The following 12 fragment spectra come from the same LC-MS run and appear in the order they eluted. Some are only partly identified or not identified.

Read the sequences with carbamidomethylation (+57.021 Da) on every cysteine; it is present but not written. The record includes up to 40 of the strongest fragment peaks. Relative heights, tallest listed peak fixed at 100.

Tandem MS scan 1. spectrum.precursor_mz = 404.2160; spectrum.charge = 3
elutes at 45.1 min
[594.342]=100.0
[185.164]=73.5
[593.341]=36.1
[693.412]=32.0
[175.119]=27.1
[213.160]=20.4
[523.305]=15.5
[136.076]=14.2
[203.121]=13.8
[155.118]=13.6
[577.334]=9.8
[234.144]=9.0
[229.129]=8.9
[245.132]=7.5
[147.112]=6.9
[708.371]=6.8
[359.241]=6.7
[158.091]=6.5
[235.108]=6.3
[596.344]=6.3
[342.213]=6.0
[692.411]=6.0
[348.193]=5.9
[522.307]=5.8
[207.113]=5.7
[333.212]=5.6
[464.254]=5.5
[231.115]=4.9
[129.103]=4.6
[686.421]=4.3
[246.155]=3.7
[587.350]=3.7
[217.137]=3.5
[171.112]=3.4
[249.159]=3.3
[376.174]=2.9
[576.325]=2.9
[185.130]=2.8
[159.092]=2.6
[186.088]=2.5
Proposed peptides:
#1 AGQMHVLLEGR [65%]
#2 LVAEYGAM(+15.99)LAR via the M+1 peak [10%]
#3 none of these [25%]
What each peak is for the leading candidate: {"175.119": "y1", "229.129": "a3", "158.091": "y1-NH3", "686.421": "y6", "587.350": "y5"}

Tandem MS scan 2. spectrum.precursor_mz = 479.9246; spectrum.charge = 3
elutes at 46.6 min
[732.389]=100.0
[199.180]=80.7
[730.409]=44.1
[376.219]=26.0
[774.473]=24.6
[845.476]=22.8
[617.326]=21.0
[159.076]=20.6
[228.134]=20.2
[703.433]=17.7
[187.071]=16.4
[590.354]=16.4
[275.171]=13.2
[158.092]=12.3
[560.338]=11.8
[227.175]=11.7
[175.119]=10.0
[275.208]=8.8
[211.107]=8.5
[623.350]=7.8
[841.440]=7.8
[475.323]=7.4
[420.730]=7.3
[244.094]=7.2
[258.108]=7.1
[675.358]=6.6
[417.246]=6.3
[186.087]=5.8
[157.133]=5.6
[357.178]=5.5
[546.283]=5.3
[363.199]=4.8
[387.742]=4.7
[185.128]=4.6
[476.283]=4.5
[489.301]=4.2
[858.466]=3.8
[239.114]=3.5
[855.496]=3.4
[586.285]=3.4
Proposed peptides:
#1 THHTLPQFISTR [90%]
PTMs: none
Calculated mass: 1436.7524 Da
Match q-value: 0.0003
Protein's organism: Cupriavidus metallidurans
Residues the ladder does not order: T1-H2, H3-Q7, S10-T11
What each peak is: {"158.092": "y1-NH3", "175.119": "y1", "623.350": "y5", "363.199": "y3", "476.283": "y4", "239.114": "b2"}
Probably mixed in: IIGDAITGAK [z=2] - b2 227.175, y3 275.171, y4 376.219, y5 489.301, y6 560.338, y8 732.389, y9 845.476

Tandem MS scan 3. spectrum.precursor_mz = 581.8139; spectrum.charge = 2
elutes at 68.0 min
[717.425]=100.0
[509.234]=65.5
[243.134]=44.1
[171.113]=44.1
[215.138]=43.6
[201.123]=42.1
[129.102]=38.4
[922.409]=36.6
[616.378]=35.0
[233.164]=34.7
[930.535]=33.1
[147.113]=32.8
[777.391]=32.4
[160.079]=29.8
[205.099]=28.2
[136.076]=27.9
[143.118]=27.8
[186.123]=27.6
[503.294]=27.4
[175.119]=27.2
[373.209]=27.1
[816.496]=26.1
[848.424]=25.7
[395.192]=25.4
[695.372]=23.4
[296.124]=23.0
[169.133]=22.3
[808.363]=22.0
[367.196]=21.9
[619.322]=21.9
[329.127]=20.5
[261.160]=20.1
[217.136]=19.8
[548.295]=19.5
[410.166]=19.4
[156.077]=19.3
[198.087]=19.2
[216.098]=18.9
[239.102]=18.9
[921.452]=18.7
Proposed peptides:
#1 MTNVTLSALGR [99%]
PTMs: none
Calculated mass: 1161.6176 Da
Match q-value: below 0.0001
Protein's organism: Cupriavidus metallidurans
Residues the ladder does not order: M1-T2, S7-G10
What each peak is: {"717.425": "y7", "616.378": "y6", "930.535": "y9", "205.099": "a2", "503.294": "y5", "175.119": "y1", "373.209": "internal TLSA", "816.496": "y8", "329.127": "b3-H2O"}

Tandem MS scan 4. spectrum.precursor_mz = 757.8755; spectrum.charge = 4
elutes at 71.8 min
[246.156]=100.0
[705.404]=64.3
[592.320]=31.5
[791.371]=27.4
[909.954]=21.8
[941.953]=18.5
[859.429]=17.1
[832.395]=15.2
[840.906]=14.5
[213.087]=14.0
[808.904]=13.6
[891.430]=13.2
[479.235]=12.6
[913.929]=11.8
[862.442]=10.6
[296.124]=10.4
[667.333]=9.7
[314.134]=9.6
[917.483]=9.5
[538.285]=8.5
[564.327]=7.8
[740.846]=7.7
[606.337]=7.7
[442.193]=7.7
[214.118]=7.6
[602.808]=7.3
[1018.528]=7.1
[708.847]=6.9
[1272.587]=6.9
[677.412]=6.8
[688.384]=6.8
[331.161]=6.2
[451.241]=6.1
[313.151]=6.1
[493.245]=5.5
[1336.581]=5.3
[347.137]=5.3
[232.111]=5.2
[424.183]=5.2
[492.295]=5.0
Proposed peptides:
#1 VNAGHLIPDTQTTVTM(+15.99)EEGRPAYVADAR [99%]
PTMs: oxidation on M16
Calculated mass: 3027.4720 Da
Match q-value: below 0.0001
Protein's organism: Cupriavidus metallidurans
Residues the ladder does not order: V1-N2, A3-H5, P8-D9, G19-R20, P21-D26, A27-R28
What each peak is: {"246.156": "y2", "705.404": "b7", "592.320": "b6", "791.371": "y14++", "909.954": "y17-CH4SO++", "941.953": "y17++", "859.429": "y16-CH4SO++", "832.395": "y15-NH3++", "840.906": "y15++", "213.087": "internal PD", "808.904": "y15-CH4SO++", "891.430": "y16++", "479.235": "b5", "862.442": "y8", "296.124": "internal PDT-H2O", "667.333": "y12++", "314.134": "internal PDT", "917.483": "b9", "538.285": "y10++", "564.327": "a6", "740.846": "y13++", "442.193": "internal PDTQ", "214.118": "b2", "602.808": "y11++", "1018.528": "b10", "708.847": "y13-CH4SO++", "677.412": "a7", "688.384": "b7-NH3", "331.161": "internal TQT", "451.241": "a5", "313.151": "internal TQT-H2O"}

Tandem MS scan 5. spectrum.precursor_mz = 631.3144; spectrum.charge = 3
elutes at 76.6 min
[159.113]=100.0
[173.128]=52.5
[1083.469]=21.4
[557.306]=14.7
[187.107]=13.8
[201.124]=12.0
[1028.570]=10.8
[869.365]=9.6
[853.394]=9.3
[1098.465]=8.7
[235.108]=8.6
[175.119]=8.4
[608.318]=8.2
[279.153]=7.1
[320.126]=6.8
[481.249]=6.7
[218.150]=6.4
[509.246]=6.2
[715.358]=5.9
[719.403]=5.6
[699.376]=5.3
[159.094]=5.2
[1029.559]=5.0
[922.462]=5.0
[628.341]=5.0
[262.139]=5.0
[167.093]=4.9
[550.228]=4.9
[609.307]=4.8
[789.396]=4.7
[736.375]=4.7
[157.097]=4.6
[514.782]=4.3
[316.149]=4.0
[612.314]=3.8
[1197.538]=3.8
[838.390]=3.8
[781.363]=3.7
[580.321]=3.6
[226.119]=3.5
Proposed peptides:
#1 TVDFGASDAPLKDDELAK [90%]
PTMs: none
Calculated mass: 1890.9211 Da
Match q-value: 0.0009
Protein's organism: Cupriavidus metallidurans
Residues the ladder does not order: T1-V2, G5-A9, P10-E15, A17-K18
What each peak is: {"173.128": "a2", "201.124": "b2", "1028.570": "y9", "279.153": "y5-H2O++", "320.126": "internal DFG", "218.150": "y2", "715.358": "y14++", "514.782": "y9++", "316.149": "b3", "781.363": "b15++"}

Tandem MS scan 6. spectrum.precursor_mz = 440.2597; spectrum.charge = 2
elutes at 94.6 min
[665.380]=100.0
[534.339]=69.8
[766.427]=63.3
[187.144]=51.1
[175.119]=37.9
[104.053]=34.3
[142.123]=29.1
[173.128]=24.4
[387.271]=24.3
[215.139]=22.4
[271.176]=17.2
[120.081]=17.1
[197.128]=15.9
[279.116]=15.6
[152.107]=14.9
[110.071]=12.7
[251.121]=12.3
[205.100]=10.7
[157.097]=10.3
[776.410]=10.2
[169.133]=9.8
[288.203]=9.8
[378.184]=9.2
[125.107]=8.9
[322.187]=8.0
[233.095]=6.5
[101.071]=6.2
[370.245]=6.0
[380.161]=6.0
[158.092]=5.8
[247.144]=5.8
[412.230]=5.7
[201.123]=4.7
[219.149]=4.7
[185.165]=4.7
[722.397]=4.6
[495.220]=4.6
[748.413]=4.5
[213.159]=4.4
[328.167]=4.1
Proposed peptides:
#1 LTMFVLR [99%]
PTMs: none
Calculated mass: 878.5048 Da
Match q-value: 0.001
Protein's organism: Cupriavidus metallidurans
Residues the ladder does not order: none
What each peak is: {"665.380": "y5", "534.339": "y4", "766.427": "y6", "187.144": "a2", "175.119": "y1", "104.053": "immonium M", "387.271": "y3", "215.139": "b2", "271.176": "y2-NH3", "120.081": "immonium F", "197.128": "b2-H2O", "279.116": "internal MF", "251.121": "internal MF-CO", "205.100": "internal TM-CO", "288.203": "y2", "378.184": "internal MFV", "233.095": "internal TM", "370.245": "y3-NH3", "380.161": "internal TMF", "158.092": "y1-NH3", "247.144": "internal FV", "219.149": "internal FV-CO", "185.165": "internal VL-CO", "748.413": "y6-H2O", "213.159": "internal VL", "328.167": "b3-H2O"}

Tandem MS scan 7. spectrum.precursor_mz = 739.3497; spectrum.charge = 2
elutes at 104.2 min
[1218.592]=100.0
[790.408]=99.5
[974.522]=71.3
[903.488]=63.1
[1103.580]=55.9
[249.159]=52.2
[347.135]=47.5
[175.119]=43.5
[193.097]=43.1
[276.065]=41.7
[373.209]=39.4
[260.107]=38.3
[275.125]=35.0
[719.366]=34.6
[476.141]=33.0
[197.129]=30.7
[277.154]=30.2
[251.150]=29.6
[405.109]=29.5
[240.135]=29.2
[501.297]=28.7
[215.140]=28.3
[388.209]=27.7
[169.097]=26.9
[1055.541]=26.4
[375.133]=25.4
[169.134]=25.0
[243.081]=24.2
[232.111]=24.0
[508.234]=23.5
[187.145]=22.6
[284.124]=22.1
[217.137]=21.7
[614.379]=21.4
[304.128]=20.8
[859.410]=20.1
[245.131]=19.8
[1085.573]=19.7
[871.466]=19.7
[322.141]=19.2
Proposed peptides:
#1 VCDEAIANWMLR [99%]
PTMs: only the fixed ones
Calculated mass: 1476.6854 Da
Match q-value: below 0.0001
Protein's organism: Cupriavidus metallidurans
Residues the ladder does not order: V1-C2, N8-L11
What each peak is: {"1218.592": "y10", "790.408": "y6", "974.522": "y8", "903.488": "y7", "347.135": "a3", "175.119": "y1", "276.065": "internal CD", "260.107": "b2", "719.366": "y5", "476.141": "internal CDEA", "405.109": "internal CDE", "375.133": "b3", "232.111": "a2", "217.137": "internal ML-CO", "245.131": "internal ML"}

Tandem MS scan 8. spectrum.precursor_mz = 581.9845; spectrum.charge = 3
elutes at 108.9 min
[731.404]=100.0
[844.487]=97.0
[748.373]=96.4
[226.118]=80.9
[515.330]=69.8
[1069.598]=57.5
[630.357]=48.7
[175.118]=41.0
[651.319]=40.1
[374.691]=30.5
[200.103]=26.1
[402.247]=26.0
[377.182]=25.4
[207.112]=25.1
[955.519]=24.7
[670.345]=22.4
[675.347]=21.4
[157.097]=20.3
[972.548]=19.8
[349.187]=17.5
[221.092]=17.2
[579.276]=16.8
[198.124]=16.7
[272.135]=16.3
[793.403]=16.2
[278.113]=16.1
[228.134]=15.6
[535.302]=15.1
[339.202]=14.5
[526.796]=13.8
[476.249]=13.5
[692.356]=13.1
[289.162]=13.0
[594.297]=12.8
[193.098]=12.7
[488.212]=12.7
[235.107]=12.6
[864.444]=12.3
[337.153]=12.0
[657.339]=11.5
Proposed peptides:
#1 VGYGVAQPQLTDLLNR [99%]
PTMs: none
Calculated mass: 1742.9315 Da
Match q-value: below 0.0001
Protein's organism: Cupriavidus metallidurans
Residues the ladder does not order: V1-G2, Y3-G4, A6-Q7
What each peak is: {"731.404": "y6", "844.487": "y7", "226.118": "internal QP", "515.330": "y4", "1069.598": "y9", "630.357": "y5", "175.118": "y1", "200.103": "internal AQ", "402.247": "y3", "377.182": "b4", "955.519": "y8-NH3", "675.347": "b7", "157.097": "b2", "972.548": "y8", "349.187": "a4", "221.092": "internal GY", "198.124": "internal QP-CO", "272.135": "y2-NH3", "278.113": "internal GYG", "228.134": "internal LN", "535.302": "y9++", "339.202": "internal PQL", "526.796": "y9-NH3++", "476.249": "b5", "289.162": "y2", "193.098": "internal GY-CO", "657.339": "b7-H2O"}
Probably mixed in: AYAADQLFATLDTTSR [z=3] - b2 235.107, y5 579.276, y6 692.356, y7 793.403, y8 864.444

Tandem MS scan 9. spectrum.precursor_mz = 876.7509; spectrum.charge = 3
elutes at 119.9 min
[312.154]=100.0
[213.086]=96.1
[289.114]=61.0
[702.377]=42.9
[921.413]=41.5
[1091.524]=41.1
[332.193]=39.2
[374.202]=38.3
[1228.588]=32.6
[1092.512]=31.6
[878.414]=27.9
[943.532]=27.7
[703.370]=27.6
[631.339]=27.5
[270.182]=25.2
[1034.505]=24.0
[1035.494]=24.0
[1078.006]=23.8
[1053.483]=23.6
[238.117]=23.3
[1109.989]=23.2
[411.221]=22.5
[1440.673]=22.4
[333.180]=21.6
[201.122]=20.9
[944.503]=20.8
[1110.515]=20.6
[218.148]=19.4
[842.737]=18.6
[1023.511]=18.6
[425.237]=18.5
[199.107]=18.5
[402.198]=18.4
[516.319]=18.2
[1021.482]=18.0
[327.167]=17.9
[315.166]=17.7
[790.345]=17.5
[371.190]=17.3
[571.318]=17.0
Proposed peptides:
#1 VPDVLDDLASVEM(+15.99)HGIQTSGNCVR [90%]
PTMs: oxidation on M13
Calculated mass: 2627.2320 Da
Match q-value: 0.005
Protein's organism: Cupriavidus metallidurans
Residues the ladder does not order: V1-D3, L5-M13, Q17-R24
What each peak is: {"312.154": "b3", "921.413": "y8", "1091.524": "y10", "1228.588": "y11", "1034.505": "y9", "411.221": "b4", "425.237": "internal PDVL"}

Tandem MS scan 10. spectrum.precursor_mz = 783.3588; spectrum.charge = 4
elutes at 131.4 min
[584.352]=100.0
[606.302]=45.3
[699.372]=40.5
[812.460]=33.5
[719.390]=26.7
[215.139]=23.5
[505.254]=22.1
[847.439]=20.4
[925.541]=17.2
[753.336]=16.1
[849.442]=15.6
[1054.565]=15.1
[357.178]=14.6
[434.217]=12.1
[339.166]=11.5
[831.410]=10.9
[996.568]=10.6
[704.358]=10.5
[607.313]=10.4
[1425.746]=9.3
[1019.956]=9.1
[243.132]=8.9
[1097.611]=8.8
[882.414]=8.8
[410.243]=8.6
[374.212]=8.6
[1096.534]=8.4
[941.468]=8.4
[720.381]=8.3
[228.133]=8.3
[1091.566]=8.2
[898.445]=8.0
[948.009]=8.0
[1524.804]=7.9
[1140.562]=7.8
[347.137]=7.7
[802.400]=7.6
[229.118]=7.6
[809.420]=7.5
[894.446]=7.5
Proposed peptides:
#1 ASMGYCGASSIAQWHETAEFVQITAAGMR [60%]
#2 none of these [40%]
What each peak is: {"606.302": "y6", "719.390": "y7", "505.254": "y5", "847.439": "y8", "434.217": "y4", "347.137": "b4"}
Probably mixed in: ELNVNTRPDTLTALLDPIAAGR [z=3] - b2 243.132, b3 357.178, y4 374.212, y6 584.352, y8 812.460, y9 925.541, b10 1140.562

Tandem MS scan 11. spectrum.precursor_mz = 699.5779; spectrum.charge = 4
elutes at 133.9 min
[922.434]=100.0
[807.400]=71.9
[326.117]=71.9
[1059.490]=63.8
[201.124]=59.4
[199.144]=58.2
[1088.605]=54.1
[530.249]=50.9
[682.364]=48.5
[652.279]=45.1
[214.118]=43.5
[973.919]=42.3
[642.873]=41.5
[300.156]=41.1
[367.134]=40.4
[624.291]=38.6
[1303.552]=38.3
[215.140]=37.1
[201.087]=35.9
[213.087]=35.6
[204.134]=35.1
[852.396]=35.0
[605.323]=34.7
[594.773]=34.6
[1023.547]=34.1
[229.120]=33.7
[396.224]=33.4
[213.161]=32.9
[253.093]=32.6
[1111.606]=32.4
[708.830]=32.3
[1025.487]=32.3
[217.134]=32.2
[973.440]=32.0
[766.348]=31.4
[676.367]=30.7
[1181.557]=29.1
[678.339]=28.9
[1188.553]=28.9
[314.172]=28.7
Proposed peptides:
#1 VVWNDHVAELTDLDEHDMAWLMR [99%]
PTMs: none
Calculated mass: 2794.2843 Da
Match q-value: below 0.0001
Protein's organism: Cupriavidus metallidurans
Residues the ladder does not order: W3-V7, A8-T11, W20-R23
What each peak is: {"922.434": "y7", "807.400": "y6", "1059.490": "y8", "199.144": "b2", "530.249": "y8++", "652.279": "y10++", "300.156": "internal VAE", "1303.552": "y10", "605.323": "y4", "594.773": "y9++", "708.830": "y11++", "973.440": "y16++", "766.348": "y12++", "676.367": "y5", "314.172": "internal AEL"}

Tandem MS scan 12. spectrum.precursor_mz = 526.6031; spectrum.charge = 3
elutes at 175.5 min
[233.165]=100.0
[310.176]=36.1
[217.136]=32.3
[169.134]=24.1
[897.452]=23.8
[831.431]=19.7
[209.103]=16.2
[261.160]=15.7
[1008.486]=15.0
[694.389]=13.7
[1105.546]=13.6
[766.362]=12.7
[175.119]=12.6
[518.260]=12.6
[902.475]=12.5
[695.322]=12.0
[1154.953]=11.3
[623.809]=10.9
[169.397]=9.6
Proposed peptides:
#1 FIASQEAHAALEYK [90%]
PTMs: none
Calculated mass: 1576.7886 Da
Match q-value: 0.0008
Protein's organism: Cupriavidus metallidurans
Residues the ladder does not order: F1-I2, S4-E6, H8-E12, Y13-K14
What each peak is: {"233.165": "a2", "310.176": "y2", "831.431": "y7", "209.103": "internal AH", "261.160": "b2", "1008.486": "b10-H2O", "902.475": "y8", "623.809": "y11++"}

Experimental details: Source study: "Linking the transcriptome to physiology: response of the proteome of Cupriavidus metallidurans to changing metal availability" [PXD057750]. The sample is from Cupriavidus metallidurans CH34. Experimental condition: medium: Tris-buffered mineral salt medium with sodium gluconate. The digesting enzyme was trypsin. For these measurements the instrument was Orbitrap Exploris 480 and fragmentation was done by HCD.